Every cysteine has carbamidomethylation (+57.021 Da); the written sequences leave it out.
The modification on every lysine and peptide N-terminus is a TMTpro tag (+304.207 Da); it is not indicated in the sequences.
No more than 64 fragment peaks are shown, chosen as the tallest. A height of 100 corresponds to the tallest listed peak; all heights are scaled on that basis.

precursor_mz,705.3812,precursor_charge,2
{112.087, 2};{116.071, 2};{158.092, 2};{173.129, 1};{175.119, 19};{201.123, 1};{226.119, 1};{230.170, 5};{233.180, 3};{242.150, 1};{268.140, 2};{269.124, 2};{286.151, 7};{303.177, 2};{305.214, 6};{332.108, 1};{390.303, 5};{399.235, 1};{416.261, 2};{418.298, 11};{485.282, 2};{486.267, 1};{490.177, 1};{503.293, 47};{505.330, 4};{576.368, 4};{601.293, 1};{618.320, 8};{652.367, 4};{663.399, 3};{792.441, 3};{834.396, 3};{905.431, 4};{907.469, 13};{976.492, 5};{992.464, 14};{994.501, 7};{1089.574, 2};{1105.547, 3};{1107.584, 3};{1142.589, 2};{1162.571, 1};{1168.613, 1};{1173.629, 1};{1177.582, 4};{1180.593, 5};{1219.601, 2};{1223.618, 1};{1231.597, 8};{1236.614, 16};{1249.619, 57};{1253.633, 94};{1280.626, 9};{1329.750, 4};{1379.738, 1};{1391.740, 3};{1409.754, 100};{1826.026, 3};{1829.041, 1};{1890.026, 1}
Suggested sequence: LSASEDSLQR (prob. 99%)
Modifications: only the fixed ones; Monoisotopic mass: 1408.7483 Da; Precursor error: -0.3 ppm; Protein: Early endosome antigen 1 (EEA1, A0A9F5MV58); Location: 416-425
Peak annotations: [(112.087, "immonium R-17"), (158.092, "y1-17"), (175.119, "y1"), (286.151, "y2-17"), (303.177, "y2"), (305.214, "cleaved tag"), (332.108, "int SED"), (390.303, "a1"), (399.235, "y3-17"), (416.261, "y3"), (418.298, "b1"), (485.282, "y4-18"), (486.267, "y4-17"), (503.293, "y4"), (505.330, "b2"), (576.368, "b3"), (601.293, "y5-17"), (618.320, "y5"), (663.399, "b4"), (792.441, "b5"), (834.396, "y7"), (905.431, "y8"), (907.469, "b6"), (976.492, "b7-18"), (992.464, "y9"), (994.501, "b7"), (1089.574, "b8-18"), (1107.584, "b8"), (1409.754, "parent")]

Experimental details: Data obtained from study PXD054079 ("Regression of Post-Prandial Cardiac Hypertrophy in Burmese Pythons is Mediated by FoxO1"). In terms of species, the sample is from Python bivittatus. Recorded for this sample: material: heart ventricle tissue; mixed: pooled feeding timepoints (TMT multiplex). Enzyme: trypsin. The spectra were recorded on Q Exactive HF-X. Peaks come from MaxQuant's processed lists, in which most multiply charged fragments are given as 1+.